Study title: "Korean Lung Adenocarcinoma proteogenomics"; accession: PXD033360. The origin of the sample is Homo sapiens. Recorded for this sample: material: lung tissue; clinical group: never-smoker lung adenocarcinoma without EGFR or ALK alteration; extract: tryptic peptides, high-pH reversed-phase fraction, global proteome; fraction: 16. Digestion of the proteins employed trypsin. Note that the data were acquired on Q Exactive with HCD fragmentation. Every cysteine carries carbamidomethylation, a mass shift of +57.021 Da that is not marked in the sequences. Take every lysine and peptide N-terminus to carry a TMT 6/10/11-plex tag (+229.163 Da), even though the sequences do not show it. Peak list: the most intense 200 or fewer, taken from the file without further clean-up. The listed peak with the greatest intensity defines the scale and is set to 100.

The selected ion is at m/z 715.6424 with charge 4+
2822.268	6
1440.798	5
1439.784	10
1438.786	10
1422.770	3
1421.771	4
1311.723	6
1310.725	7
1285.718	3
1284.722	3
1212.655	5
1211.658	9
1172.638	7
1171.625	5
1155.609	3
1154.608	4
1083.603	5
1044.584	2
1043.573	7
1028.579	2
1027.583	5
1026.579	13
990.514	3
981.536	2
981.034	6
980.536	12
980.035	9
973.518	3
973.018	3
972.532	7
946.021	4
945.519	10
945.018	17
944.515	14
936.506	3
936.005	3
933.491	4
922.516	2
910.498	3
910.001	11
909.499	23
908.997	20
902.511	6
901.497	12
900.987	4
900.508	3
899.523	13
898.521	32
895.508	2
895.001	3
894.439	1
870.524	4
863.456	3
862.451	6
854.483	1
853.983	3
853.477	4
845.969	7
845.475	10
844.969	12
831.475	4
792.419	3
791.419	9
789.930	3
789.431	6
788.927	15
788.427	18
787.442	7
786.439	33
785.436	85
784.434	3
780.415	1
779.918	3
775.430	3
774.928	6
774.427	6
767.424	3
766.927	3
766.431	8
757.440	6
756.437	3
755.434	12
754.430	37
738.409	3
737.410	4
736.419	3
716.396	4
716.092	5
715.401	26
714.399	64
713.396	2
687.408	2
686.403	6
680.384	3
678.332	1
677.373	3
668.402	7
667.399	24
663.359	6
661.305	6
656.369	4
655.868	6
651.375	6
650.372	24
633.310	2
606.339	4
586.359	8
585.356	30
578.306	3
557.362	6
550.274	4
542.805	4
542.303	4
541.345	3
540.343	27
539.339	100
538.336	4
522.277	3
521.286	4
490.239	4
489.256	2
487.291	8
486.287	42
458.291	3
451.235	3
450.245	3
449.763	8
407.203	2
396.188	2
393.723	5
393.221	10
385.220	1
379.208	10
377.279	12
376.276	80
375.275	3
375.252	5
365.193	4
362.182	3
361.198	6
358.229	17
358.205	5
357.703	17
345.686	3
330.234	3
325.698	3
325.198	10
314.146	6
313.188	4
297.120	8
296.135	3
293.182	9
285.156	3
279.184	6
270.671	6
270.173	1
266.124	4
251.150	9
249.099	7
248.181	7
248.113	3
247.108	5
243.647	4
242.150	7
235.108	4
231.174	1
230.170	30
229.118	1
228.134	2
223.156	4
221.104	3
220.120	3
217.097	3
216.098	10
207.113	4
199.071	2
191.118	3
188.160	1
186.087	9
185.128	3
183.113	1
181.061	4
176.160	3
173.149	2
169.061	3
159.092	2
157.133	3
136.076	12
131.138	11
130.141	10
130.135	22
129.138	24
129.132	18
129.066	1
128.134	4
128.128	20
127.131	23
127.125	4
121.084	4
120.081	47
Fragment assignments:
| m/z | ion |
|---|---|
| 376.276 | y1+ +K |
| 539.339 | y2+ +Y |
| 270.173 | y2++ |
| 667.399 | y3+ +Q |
| 754.430 | y4+ +S |
| 901.497 | y5+ +F |
| 972.532 | y6+ +A |
| 1043.573 | y7+ +A |
| 1171.625 | y8+ +Q |
| 1284.722 | y9+ +L |
| 1421.771 | y10+ +H |
| 358.229 | b1+ +Q |
| 486.287 | b2+ +Q |
| 585.356 | b3+ +V |
| 785.436 | b5+ +EA |
| 898.521 | b6+ +L |
| 1026.579 | b7+ +Q |
| 1083.603 | b8+ +G |
| 1211.658 | b9+ +Q |
| 1310.725 | b10+ +V |
| 1438.786 | b11+ +Q |
| 788.427 | b12++ +H |
| 844.969 | b13++ +L |
| 908.997 | b14++ +Q |
| 944.515 | b15++ +A |
| 980.035 | b16++ +A |
| 650.372 | y3-NH3+ |
| 736.419 | y4-H2O+ |
| 737.410 | y4-NH3+ |
| 1154.608 | y8-NH3+ |
| 973.018 | y15-NH3++ |
| 767.424 | b5-H2O+ |
| 779.918 | b12-NH3++ |
| 936.005 | b15-NH3++ |
| 330.234 | a1+ |
| 458.291 | a2+ |
| 557.362 | a3+ |
| 757.440 | a5+ |
| 870.524 | a6+ |
| 157.133 | AL-CO internal |
| 185.128 | AL internal |
| 186.087 | QG internal |
| 207.113 | FS-CO internal |
| 216.098 | SQ internal |
| 217.097 | FS-H2O internal |
| 223.156 | HL-CO internal |
| 228.134 | QV internal |
| 229.118 | VE internal |
| 235.108 | FS internal |
| 242.150 | LQ internal |
| 251.150 | HL internal |
| 266.124 | QH internal |
| 285.156 | GQV internal |
| 313.188 | ALQ internal |
| 314.146 | QGQ internal |
| 365.193 | VQH internal |
| 379.208 | QHL internal |
| 450.245 | HLQA internal |
| 120.081 | immonium F |
| 136.076 | immonium Y |
| 230.170 | cleaved tag |
| 127.125 | tag reporter |
| 127.131 | tag reporter |
| 128.128 | tag reporter |
| 128.134 | tag reporter |
| 129.132 | tag reporter |
| 129.138 | tag reporter |
| 130.135 | tag reporter |
| 130.141 | tag reporter |
| 131.138 | tag reporter |
| 121.084 | immonium F iso1 |
| 231.174 | cleaved tag iso1 |
| 377.279 | y1+ iso1 |
| 487.291 | b2+ iso1 |
| 540.343 | y2+ iso1 |
| 541.345 | y2+ iso2 |
| 586.359 | b3+ iso1 |
| 651.375 | y3-NH3+ iso1 |
| 668.402 | y3+ iso1 |
| 738.409 | y4-NH3+ iso1 |
| 755.434 | y4+ iso1 |
| 756.437 | y4+ iso2 |
| 780.415 | b12-NH3++ iso1 |
| 786.439 | b5+ iso1 |
| 787.442 | b5+ iso2 |
| 788.927 | b12++ iso1 |
| 789.431 | b12++ iso2 |
| 789.930 | b12++ iso3 |
| 845.475 | b13++ iso1 |
| 899.523 | b6+ iso1 |
| 909.499 | b14++ iso1 |
| 910.001 | b14++ iso2 |
| 910.498 | b14++ iso3 |
| 936.506 | b15-NH3++ iso1 |
| 945.018 | b15++ iso1 |
| 945.519 | b15++ iso2 |
| 946.021 | b15++ iso3 |
| 973.518 | y15-NH3++ iso1 |
| 980.536 | b16++ iso1 |
| 981.034 | b16++ iso2 |
| 981.536 | b16++ iso3 |
| 1027.583 | b7+ iso1 |
| 1028.579 | b7+ iso2 |
| 1044.584 | y7+ iso1 |
| 1155.609 | y8-NH3+ iso1 |
| 1172.638 | y8+ iso1 |
| 1212.655 | b9+ iso1 |
| 1285.718 | y9+ iso1 |
| 1311.723 | b10+ iso1 |
| 1422.770 | y10+ iso1 |
| 1439.784 | b11+ iso1 |
| 1440.798 | b11+ iso2 |
Peptide: QQVEALQGQVQHLQAAFSQYK 0.99
PTMs: only the fixed ones | Formula: C122[13C]8H205N33[15N]2O37 | Monoisotopic mass: 2858.5445 Da | Backbone bonds with an ion: 19 of 20 | Protein: Pulmonary surfactant-associated protein D (SFTPD, P35247) | Position in protein: 229-249 | Organism: Homo sapiens | Observed mass: 2858.540 Da | Order taken from the database: E4-A5